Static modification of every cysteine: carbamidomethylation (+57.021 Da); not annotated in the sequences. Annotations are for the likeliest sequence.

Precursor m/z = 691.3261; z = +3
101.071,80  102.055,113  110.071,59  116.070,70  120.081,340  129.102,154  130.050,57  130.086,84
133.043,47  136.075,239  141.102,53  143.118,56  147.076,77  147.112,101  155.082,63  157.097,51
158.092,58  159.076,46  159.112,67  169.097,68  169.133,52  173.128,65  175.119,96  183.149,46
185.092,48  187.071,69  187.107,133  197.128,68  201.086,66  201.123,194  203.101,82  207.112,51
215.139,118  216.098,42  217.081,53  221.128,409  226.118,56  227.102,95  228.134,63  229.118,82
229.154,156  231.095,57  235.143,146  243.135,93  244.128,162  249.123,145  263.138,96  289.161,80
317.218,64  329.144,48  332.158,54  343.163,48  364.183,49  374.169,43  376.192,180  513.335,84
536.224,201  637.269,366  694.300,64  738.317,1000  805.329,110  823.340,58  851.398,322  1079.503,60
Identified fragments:
* 102.055 = immonium E
* 120.081 = immonium F
* 129.102 = int GV-CO
* 133.043 = immonium C(cam)
* 157.097 = int GV
* 158.092 = y1-NH3+
* 159.076 = int SA
* 175.119 = y1+
* 185.092 = int TT-H2O
* 187.071 = int AD
* 197.128 = int IT-H2O
* 201.123 = int DL-CO
* 203.101 = int TT
* 215.139 = int IT
* 216.098 = int SAG
* 217.081 = int ES
* 221.128 = a2+
* 228.134 = int AGV
* 229.118 = int DL
* 231.095 = int TE
* 249.123 = b2+
* 289.161 = y3+
* 332.158 = b3-H2O+
* 376.192 = y4+
* 536.224 = y5+
* 637.269 = y6+
* 738.317 = y7+
* 805.329 = b8-H2O+
* 823.340 = b8+
* 851.398 = y8+
* 1079.503 = y10+
Ranked matches:
* TFTEESAGVADLITTCSGGR | 0.99
PTMs: only the fixed ones | Formula: C85H138N24O34S | Calculated mass: 2070.9528 Da | Precursor mass error: +1.8 ppm | Explained intensity: 64% | Bonds covered: 10 of 19 | Observed mass: 2070.956 Da | Residues the ladder does not order: T1-F2, T3-G8, V9-A10, D11-L12

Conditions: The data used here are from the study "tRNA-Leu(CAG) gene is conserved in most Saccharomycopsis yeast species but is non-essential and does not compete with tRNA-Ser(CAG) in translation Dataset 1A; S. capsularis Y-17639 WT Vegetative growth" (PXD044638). The sample under study is from Saccharomycopsis capsularis. The protease used was trypsin. Tandem mass spectra were obtained on Q Exactive. Multiply charged fragments may be listed at their singly charged m/z, since the data were charge-deconvoluted.